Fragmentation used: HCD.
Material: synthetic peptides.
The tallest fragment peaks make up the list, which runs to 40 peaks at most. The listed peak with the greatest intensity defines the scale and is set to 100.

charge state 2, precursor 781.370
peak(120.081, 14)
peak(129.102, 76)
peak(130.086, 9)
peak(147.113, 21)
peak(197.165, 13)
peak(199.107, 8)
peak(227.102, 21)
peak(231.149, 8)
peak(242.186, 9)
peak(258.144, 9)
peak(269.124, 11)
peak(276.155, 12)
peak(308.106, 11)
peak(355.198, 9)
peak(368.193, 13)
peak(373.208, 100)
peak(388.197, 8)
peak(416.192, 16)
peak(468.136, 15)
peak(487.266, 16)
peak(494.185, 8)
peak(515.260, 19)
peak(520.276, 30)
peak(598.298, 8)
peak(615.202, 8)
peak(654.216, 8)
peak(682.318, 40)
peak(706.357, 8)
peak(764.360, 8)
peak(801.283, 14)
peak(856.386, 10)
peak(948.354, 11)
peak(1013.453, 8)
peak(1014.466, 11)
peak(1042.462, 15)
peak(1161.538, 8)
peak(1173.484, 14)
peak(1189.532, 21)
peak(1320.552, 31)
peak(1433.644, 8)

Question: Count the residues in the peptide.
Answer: Number of residues: 11.

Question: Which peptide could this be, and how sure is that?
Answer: KIFC(cam)C(cam)FWFPEK, 0.99

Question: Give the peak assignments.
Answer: {"y3": 373.21, "y1-H2O": 129.10, "y9": 1320.55, "y4": 520.28, "int PE": 227.10, "y1": 147.11, "b8": 1189.53, "int FC(cam)C(cam)": 468.14, "b7": 1042.46, "F immonium": 120.08, "y8": 1173.48, "y2": 276.16, "a7": 1014.47, "int FC(cam)": 308.11, "b6": 856.39, "y1-NH3": 130.09, "y3-H2O": 355.20, "b2": 242.19, "y2-H2O": 258.14, "int C(cam)C(cam)FW": 654.22, "int PE-CO": 199.11, "y7": 1013.45, "int C(cam)FW": 494.19, "y10": 1433.64, "y5": 706.36, "a8": 1161.54, "int FC(cam)C(cam)F": 615.20}

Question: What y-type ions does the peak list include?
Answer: y1, y2, y3, y4, y5, y7, y8, y9 and y10.

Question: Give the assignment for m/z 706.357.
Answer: The ion y5 gives the peak at m/z 706.357; it corresponds to the last 5 residues (WFPEK), charge 1+.

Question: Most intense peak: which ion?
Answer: m/z 373.208 is identified as y3, representing the last 3 residues (PEK), charge 1+.